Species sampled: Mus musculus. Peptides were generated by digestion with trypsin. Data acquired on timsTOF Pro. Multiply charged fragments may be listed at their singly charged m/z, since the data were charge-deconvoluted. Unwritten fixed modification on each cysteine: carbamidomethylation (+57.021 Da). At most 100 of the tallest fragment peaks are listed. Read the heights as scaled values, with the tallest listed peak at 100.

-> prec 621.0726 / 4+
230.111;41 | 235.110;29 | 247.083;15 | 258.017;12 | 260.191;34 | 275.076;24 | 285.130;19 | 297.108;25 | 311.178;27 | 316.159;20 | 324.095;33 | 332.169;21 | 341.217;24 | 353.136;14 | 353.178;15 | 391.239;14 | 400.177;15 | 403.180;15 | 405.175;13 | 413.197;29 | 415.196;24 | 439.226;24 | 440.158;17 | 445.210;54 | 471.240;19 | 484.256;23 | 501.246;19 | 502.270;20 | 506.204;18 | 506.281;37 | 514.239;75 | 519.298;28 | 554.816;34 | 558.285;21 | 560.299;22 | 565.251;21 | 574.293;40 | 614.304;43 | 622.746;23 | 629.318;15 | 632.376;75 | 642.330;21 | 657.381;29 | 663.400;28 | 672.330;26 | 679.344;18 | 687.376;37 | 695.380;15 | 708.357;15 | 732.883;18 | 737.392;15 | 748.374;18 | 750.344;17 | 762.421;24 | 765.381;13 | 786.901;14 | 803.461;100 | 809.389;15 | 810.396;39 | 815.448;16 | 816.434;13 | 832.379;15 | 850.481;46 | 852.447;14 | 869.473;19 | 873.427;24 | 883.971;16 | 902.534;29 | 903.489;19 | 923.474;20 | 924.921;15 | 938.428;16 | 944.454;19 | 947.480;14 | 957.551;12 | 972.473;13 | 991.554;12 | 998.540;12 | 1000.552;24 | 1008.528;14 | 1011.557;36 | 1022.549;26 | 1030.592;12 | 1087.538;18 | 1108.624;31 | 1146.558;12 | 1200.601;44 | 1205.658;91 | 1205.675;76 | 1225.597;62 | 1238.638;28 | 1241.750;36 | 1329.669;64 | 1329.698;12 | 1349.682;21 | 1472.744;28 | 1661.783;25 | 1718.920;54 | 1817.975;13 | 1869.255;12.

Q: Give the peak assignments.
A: 391.239 y3 +MLK | 519.298 y4 +Q | 632.376 y5 +I | 1011.557 y8 +HIE | 506.281 y8(2+) | 1108.624 y9 +P | 554.816 y9(2+) | 1205.675 y10 +P | 1718.920 y14 | 1817.975 y15 +V | 341.217 b3 +ILN | 501.246 b4 +C | 574.293 b14(3+) | 502.270 y4-NH3 | 1472.744 y12-NH3 | 332.169 internal HPP | 413.197 internal QFH | 514.239 internal TQFH

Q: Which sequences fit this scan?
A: ILNCYVTQFHPPHIEIQMLK
Confidence: confident, 99%
Runners-up: nothing close

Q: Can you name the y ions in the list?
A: y3, y4, y5, y8, y9, y10, y14 and y15.